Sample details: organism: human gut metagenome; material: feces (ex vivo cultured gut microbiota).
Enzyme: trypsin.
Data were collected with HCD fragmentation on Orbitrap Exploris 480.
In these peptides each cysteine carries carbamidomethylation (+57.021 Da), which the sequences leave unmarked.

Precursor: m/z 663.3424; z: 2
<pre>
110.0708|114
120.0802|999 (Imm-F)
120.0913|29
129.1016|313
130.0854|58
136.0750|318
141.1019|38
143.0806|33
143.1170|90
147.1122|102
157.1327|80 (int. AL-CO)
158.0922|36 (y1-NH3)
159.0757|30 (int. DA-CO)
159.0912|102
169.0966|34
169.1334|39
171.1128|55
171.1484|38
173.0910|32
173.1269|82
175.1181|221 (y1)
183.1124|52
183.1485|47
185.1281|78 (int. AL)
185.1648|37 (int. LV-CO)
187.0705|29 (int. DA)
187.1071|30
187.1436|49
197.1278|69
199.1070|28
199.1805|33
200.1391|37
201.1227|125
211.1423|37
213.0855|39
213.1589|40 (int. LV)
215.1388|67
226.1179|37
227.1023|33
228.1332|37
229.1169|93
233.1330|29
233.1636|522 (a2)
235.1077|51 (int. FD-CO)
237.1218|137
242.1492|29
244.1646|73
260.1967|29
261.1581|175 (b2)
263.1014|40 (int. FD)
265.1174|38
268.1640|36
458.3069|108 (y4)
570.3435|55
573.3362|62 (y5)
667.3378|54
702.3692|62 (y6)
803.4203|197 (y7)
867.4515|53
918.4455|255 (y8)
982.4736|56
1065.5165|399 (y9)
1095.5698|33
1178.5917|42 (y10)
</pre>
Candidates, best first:
#1 FLFDTEDALVR 99%
Modifications: none
Elemental formula: C61H92N14O19
Theoretical neutral mass: 1324.6663 Da
Error: +3.0 ppm
Share of listed intensity explained: 54%
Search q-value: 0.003
Observed mass: 1324.670 Da
Peptide ends: one end was not made by the enzyme